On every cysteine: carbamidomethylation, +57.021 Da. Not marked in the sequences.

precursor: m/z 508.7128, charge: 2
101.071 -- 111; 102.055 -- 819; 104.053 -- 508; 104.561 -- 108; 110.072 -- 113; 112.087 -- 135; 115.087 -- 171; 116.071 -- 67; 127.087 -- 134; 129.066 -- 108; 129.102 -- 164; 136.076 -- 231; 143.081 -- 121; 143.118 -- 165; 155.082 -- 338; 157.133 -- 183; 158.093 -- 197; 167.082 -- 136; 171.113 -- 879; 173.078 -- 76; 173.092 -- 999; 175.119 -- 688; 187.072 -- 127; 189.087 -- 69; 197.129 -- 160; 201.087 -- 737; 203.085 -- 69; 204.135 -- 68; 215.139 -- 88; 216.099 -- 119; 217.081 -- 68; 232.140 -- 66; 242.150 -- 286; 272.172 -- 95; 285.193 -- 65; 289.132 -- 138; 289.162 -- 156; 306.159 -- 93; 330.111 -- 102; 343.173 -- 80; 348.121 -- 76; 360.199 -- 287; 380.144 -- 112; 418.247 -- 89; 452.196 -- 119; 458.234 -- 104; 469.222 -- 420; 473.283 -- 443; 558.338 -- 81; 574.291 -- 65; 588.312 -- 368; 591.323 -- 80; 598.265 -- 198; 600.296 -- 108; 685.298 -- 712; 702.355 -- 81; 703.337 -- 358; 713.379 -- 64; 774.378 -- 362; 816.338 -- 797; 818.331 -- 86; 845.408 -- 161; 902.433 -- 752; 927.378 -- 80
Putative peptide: AEMSEYMR (very high, 99%)
Molecular formula: C41H65N11O15S2
Cleavages seen: 6 of 7
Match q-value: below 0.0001
Observed mass: 1015.411 Da
Labelled peaks:
| m/z | ion |
|---|---|
| 175.119 | y1 |
| 306.159 | y2 |
| 469.222 | y3 |
| 598.265 | y4 |
| 685.298 | y5 |
| 816.338 | y6 |
| 201.087 | b2 |
| 158.093 | y1-NH3 |
| 289.132 | y2-NH3 |
| 452.196 | y3-NH3 |
| 927.378 | y7-H2O |
| 173.092 | a2 |
| 330.111 | internal EMS-H2O |
| 348.121 | internal EMS |
| 380.144 | internal SEY |
| 102.055 | immonium E |
| 104.053 | immonium M |
| 112.087 | immonium R-NH3 |
| 136.076 | immonium Y |
Probably mixed in: IGAADDLAGGR, 2+, precursor 508.26. Ions: b2 171.113, y2 232.140, b3 242.150, y3 289.162, y4 360.199, y5 473.283, y6 588.312, y7 703.337, y8 774.378, y9 845.408, y10 902.433

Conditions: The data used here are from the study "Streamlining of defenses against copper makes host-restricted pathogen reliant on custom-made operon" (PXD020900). Sample source (organism): Bordetella bronchiseptica. French press lysis; ultracentrifugation into soluble and insoluble fractions; short SDS-PAGE stacking, one gel slice per sample, in-gel trypsin digestion; nanoLC C18 500 mm, 170 min gradient; Q Exactive HCD top-15 DDA. Sample conditions: material: cells; medium: Stainer-Scholte medium. The sample was digested using trypsin. Measured on Q Exactive.